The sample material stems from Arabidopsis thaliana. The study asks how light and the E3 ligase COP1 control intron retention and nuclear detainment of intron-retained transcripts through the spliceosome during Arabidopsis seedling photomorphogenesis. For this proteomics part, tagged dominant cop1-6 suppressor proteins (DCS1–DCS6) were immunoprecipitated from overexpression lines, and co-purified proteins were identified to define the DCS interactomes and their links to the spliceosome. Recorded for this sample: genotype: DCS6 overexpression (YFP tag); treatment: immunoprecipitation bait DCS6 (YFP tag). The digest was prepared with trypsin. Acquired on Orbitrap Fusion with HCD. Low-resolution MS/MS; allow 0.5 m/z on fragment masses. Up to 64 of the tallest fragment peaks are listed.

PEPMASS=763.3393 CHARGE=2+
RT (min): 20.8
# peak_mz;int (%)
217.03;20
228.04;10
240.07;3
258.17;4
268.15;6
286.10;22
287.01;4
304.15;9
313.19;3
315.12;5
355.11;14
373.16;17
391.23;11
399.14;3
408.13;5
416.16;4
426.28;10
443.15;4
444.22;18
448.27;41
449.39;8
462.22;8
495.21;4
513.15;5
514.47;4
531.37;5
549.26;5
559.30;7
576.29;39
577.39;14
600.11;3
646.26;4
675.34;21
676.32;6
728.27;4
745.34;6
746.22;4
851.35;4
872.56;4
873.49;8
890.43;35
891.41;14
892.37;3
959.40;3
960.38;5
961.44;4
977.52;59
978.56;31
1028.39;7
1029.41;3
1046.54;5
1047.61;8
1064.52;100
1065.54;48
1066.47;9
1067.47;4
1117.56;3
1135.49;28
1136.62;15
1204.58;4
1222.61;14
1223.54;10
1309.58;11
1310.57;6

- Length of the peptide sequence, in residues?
  15 residues in total.

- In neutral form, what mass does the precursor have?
  The neutral mass is 1524.664 Da, from (m/z − 1.00728) × 2.

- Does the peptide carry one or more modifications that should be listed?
  No, nothing to report.

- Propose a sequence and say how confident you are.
  * DTSSASSQSVQGSER	0.99

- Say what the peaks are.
  217.03 -> b2 | 286.10 -> b3-H2O | 304.15 -> b3 or y2 | 373.16 -> b4-H2O or y3-H2O | 391.23 -> y3 or b4 | 444.22 -> b5-H2O | 448.27 -> y4 | 449.39 -> y4 13C | 462.22 -> b5 | 549.26 -> b6 | 576.29 -> y5 | 577.39 -> y5 13C | 675.34 -> y6 | 676.32 -> y6 13C | 745.34 -> y7-NH3 | 851.35 -> b9 | 872.56 -> y8-H2O | 873.49 -> y8-NH3 | 890.43 -> y8 | 891.41 -> y8 13C | 959.40 -> y9-H2O | 960.38 -> y9-NH3 | 977.52 -> y9 | 978.56 -> y9 13C | 1046.54 -> y10-H2O | 1064.52 -> y10 | 1065.54 -> y10 13C | 1135.49 -> b12 or y11 | 1222.61 -> y12 | 1223.54 -> y12 13C | 1309.58 -> y13 | 1310.57 -> y13 13C

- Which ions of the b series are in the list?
  b2, b5, b6 and b9.

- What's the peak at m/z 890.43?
  m/z 890.43 is y8: the last 8 residues (QSVQGSER), charge 1+.

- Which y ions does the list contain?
  y4, y5, y6, y8, y9, y10, y12 and y13.

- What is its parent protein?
  Alpha/beta-Hydrolases superfamily protein (C7A10.830, O23227), residues 59 to 73 (not unique: other genes encoding it, 3).